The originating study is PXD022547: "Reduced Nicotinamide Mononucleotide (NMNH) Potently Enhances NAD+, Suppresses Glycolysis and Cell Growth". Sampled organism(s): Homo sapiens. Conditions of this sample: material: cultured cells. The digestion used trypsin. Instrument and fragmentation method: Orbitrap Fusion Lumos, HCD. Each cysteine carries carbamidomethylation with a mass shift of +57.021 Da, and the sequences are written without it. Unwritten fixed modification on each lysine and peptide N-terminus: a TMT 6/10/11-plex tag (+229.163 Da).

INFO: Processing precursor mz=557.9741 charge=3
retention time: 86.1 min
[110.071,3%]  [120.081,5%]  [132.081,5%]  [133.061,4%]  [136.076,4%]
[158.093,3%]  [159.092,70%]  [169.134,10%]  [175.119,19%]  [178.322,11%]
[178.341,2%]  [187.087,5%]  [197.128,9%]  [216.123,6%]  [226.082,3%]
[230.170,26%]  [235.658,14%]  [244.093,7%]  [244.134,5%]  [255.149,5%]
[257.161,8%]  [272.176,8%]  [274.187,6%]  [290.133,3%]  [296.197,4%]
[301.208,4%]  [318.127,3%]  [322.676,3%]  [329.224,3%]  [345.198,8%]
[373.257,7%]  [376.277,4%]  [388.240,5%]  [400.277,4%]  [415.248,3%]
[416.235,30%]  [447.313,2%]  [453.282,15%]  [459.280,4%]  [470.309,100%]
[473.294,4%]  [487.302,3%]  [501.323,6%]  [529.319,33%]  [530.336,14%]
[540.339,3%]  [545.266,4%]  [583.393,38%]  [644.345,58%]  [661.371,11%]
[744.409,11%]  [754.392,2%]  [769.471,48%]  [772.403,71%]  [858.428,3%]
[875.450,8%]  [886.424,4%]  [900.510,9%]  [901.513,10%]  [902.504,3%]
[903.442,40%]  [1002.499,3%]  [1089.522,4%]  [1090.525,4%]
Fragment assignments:
158.093: y1-NH3
159.092: immonium W
169.134: internal PV-CO
175.119: y1
197.128: internal PV
230.170: intact tag
235.658: y4++
244.093: internal DQ
257.161: y2-NH3
274.187: y2
290.133: internal MW-CO
296.197: internal PVV
318.127: internal MW
345.198: b1
373.257: y3
388.240: a2
416.235: b2
453.282: y4-NH3
470.309: y4
501.323: a3
529.319: b3
583.393: y5
644.345: b4
744.409: a5
754.392: b5-H2O
769.471: y6
772.403: b5
875.450: a6
886.424: b6-NH3
900.510: y7
901.513: y7 isotope
903.442: b6
1089.522: b7
1090.525: b7 isotope
ID: DAIDQMWLPVVR
Certainty: 0.99
Other contenders: none
Formula: C73[13C]4H123N18[15N]O20S | Mass error: -0.7 ppm | Explained intensity: 83% | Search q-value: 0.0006 | Cleavage: one end was not made by the enzyme | Residues whose order the peaks leave open: none